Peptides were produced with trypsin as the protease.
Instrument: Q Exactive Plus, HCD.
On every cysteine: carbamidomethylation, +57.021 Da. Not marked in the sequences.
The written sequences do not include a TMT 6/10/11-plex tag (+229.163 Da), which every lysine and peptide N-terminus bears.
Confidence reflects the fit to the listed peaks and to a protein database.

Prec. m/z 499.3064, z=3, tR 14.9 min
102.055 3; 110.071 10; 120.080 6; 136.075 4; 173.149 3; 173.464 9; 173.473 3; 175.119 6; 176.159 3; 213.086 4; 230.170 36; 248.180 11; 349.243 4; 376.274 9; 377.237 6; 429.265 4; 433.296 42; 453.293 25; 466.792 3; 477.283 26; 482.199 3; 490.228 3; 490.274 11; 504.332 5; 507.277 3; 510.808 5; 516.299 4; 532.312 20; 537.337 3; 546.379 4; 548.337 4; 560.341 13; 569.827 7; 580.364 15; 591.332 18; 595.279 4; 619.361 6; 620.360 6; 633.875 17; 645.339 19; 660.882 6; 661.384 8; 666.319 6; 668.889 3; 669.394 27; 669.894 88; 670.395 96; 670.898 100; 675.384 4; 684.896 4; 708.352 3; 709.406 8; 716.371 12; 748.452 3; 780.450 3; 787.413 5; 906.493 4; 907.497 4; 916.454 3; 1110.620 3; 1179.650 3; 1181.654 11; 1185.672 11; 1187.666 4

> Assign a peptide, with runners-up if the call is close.
1) FVDKDGK - 99%

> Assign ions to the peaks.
[(120.08, "Imm-F"), (230.17, "whole tag"), (349.24, "a1"), (376.27, "y1"), (377.24, "b1"), (433.30, "y2"), (453.29, "y4^2"), (510.81, "y5^2"), (532.31, "b5^2"), (560.34, "y6^2"), (591.33, "b3"), (748.45, "prec^2")]

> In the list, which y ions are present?
y1, y2, y4, y5 and y6.

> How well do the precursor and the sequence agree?
The calculated m/z is 499.3078, so the error is -2.7 ppm.